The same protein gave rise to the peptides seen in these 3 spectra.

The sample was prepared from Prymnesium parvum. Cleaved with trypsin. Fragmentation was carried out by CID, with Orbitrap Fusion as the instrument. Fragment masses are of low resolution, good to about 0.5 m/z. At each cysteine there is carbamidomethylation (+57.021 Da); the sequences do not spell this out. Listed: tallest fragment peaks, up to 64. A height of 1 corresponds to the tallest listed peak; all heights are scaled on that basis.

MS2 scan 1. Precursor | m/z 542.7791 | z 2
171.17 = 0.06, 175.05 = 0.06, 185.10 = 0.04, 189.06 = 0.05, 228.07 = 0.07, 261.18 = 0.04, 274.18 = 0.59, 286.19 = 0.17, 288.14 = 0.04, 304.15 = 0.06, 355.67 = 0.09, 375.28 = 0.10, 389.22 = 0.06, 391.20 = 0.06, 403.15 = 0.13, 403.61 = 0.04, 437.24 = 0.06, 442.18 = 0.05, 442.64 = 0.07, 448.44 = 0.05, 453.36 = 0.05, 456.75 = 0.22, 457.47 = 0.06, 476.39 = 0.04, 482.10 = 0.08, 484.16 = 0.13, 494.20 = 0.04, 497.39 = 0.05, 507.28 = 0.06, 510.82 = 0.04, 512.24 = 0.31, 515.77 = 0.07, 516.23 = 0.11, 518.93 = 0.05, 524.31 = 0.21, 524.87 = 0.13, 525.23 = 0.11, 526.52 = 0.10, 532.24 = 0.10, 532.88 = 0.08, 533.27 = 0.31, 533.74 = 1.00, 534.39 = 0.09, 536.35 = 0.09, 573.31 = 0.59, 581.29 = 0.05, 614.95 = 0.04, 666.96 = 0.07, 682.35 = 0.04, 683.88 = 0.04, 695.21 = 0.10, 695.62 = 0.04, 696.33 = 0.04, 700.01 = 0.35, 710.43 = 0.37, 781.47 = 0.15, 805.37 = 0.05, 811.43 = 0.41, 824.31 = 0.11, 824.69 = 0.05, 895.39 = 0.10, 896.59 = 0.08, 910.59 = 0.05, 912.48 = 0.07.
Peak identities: y_1 +R 175.05, y_2 +V 274.18, y_3 +E 403.15, y_4 +L 516.23, y_5 +G 573.31, y_6 +H 710.43, y_6 2+ 355.67, y_7 +A 781.47, y_7 2+ 391.20, y_8 +M 912.48, y_8 2+ 456.75, y_9 2+ +T 507.28, b_3 +ATM 304.15, b_4 +A 375.28, b_5 +H 512.24, b_7 +GL 682.35, b_8 +E 811.43, b_9 +V 910.59, y_8-NH3 895.39, b_3-H2O 286.19, b_5-H2O 494.20, precursor-H2O 2+ 533.74
Match: ATMAHGLEVR
Posterior probability: 0.99
Competing matches: n/a

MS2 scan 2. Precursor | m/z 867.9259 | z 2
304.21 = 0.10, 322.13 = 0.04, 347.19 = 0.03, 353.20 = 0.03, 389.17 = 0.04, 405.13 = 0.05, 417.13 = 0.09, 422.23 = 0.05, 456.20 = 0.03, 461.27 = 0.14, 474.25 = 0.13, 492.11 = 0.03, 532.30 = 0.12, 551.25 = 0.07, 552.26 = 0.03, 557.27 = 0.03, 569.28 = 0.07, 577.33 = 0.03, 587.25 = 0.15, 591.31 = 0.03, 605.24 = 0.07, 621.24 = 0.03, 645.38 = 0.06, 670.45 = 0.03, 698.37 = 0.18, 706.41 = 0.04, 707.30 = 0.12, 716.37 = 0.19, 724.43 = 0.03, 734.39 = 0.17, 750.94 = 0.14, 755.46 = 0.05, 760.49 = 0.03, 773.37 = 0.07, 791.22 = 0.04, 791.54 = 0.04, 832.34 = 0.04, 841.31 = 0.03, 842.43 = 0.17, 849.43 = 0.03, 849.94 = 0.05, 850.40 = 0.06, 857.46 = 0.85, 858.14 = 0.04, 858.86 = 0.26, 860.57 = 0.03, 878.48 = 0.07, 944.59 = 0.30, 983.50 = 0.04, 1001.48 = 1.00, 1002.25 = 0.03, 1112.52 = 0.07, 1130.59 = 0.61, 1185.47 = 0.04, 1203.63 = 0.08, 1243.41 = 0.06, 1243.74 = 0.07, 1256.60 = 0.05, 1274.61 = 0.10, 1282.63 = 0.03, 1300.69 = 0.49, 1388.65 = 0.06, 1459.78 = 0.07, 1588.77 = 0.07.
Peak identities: y_3 +AEK 347.19, y_4 +N 461.27, y_5 +A 532.30, y_6 +L 645.38, y_7 +D 760.49, y_8 +P 857.46, y_9 +S 944.59, y_10 +G 1001.48, y_11 +E 1130.59, y_12 +L 1243.74, y_13 +G 1300.69, y_14 2+ +I 707.30, y_15 2+ +S 750.94, b_3 +SFS 322.13, b_6 +IGL 605.24, b_7 +E 734.39, b_8 +G 791.54, b_9 +S 878.48, b_12 +PDL 1203.63, b_13 +A 1274.61, b_14 +N 1388.65, b_15 +A 1459.78, b_16 +E 1588.77, y_10-H2O 983.50, y_11-H2O 1112.52, y_13-H2O 1282.63, y_14-H2O 2+ 698.37, b_3-H2O 304.21, b_4-H2O 417.13, b_5-H2O 474.25, b_6-H2O 587.25, b_7-H2O 716.37, b_8-H2O 773.37, b_9-H2O 860.57, b_13-H2O 1256.60, a_6 577.33, a_7 706.41, precursor-H2O 2+ 858.86
Match: SFSIGLEGSPDLANAEK
Posterior probability: 0.99
Competing matches: n/a

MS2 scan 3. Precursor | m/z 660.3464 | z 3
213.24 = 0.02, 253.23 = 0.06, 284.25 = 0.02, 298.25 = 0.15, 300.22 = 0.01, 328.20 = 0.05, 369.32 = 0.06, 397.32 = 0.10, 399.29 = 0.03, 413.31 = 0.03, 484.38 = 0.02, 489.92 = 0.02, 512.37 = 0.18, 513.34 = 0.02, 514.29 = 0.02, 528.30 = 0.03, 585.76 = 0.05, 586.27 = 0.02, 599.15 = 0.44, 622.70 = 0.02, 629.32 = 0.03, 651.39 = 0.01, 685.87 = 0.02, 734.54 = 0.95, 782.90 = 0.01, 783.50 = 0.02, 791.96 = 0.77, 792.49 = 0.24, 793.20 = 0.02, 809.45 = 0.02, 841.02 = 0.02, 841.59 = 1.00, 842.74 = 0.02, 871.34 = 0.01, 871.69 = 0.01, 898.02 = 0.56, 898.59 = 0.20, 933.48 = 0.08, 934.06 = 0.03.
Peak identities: y_10 2+ 585.76, y_11 2+ +S 629.32, y_13 2+ +PL 734.54, y_14 2+ +D 791.96, y_14 3+ 528.30, y_15 2+ +V 841.59, y_16 2+ +I 898.02, y_16 3+ 599.15, y_17 2+ +A 933.48, b_3 +LAI 298.25, b_4 +V 397.32, b_5 +D 512.37, a_4 369.32, b_5 isotope 513.34
Match: LAIVDPLSGNQPLFSHDR
Posterior probability: 0.99
Competing matches: n/a

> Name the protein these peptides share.
asparagine synthase (glutamine-hydrolyzing) (AB1Y20_021799, A0AB34JMG7).

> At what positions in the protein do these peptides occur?
LAIVDPLSGNQPLFSHDR (95-112), SFSIGLEGSPDLANAEK (313-329), ATMAHGLEVR (435-444).

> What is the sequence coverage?
45 of 610 residues (7%).